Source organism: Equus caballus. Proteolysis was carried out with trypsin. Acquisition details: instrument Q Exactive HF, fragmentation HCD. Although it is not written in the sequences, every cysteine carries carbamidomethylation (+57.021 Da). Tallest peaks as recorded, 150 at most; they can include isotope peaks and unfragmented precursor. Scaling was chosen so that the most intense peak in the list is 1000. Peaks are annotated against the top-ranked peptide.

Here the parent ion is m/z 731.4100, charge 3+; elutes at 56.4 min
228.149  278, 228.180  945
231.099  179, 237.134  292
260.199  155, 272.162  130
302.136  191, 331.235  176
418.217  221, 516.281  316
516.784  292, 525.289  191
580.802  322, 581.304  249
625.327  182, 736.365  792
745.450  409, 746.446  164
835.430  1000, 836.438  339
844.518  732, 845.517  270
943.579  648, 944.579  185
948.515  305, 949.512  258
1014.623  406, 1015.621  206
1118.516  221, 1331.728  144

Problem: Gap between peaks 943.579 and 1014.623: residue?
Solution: Gap 71.044: alanine (A), residue mass 71.037.

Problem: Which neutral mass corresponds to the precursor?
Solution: Neutral mass = 3 × (m/z − 1.00728) = 2191.208 Da.

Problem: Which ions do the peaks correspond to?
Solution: 260.199 = y2 +IK, 331.235 = y3 +A, 745.450 = y7, 844.518 = y8 +V, 943.579 = y9 +V, 1014.623 = y10 +A, 237.134 = b2 +VH, 736.365 = b7, 835.430 = b8 +V, 418.217 = b8^2+, 948.515 = b9 +L, 525.289 = b10^2+ +T, 625.327 = b12^2+ +EA, 516.281 = b10-H2O^2+, 580.802 = b11-H2O^2+, 231.099 = internal TE, 302.136 = internal TEA, 516.784 = b10-H2O^2+ iso1, 581.304 = b11-H2O^2+ iso1, 746.446 = y7 iso1, 836.438 = b8 iso1, 845.517 = y8 iso1, 944.579 = y9 iso1, 949.512 = b9 iso1, 1015.621 = y10 iso1

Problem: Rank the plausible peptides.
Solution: {"VHAELADVLTEAVVDSVLAIK": 0.99}